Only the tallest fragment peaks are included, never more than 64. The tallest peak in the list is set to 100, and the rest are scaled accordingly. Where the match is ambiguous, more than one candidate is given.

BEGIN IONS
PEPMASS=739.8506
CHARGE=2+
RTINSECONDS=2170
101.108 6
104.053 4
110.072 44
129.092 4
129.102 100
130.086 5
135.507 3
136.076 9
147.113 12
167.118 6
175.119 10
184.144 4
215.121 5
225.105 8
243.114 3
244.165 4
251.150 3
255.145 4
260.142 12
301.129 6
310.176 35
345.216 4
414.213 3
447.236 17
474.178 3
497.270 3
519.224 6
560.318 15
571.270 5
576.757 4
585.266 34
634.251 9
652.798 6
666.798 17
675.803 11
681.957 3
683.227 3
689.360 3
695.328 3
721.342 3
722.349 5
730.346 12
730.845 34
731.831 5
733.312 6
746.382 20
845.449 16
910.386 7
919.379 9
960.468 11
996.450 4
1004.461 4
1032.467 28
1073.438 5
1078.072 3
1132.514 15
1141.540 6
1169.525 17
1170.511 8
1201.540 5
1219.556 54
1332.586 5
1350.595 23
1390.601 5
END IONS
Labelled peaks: y(1)-H2O at 129.102, y(11) at 1219.556, imm(H) at 110.072, y(2) at 310.176, b(11) 2+ at 585.266, parent-H2O 2+ at 730.845, b(10) at 1032.467, y(12) at 1350.595, y(6) at 746.382, y(3) at 447.236, b(12) 2+ at 666.798, b(11) at 1169.525, y(7) at 845.449, y(10) at 1132.514, y(4) at 560.318, y(1) at 147.113, b(2) at 260.142, y(12) 2+ at 675.803, y(8) at 960.468, b(6) at 634.251, b(9) at 919.379, imm(Y) at 136.076, b(7) at 733.312, int HY at 301.129, b(5) at 519.224, a(1) at 101.108, b(12) at 1332.586, y(1)-NH3 at 130.086, y(11)-H2O at 1201.540, imm(M) at 104.053, b(11)-NH3 2+ at 576.757, y(5) at 689.360, b(2)-NH3 at 243.114, int LH at 251.150, int LHY at 414.213
Peptide: KMSGDDVGELHYK, probability 99%
Modified residues: none
Calculated mass: 1477.6871 Da
Mass error: -0.3 ppm
Share of listed intensity explained: 80%
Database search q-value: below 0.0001
Protein's organism: Marchantia polymorpha
Residues the ladder does not order: G4-D5

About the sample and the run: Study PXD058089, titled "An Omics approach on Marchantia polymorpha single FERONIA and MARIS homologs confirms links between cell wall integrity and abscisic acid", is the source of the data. The sample comes from Marchantia polymorpha. The study compares Marchantia polymorpha knock-down mutants of the FERONIA homolog (Mpfer-1) and the MARIS homolog (Mpmri-1) with wild-type Tak-1 and Tak-2 by transcriptomics and proteomics. It asks how these cell wall integrity components regulate defense and abscisic acid responses. Sample conditions: run type: fraction series; material: thallus with rhizoids; pooled conditions: Tak-1, Tak-2, Mpfer-1, Mpmri-1; extract: strong cation exchange fractionation; fraction: SCX fraction 8. Digest: trypsin. Setup: Q Exactive Plus, HCD.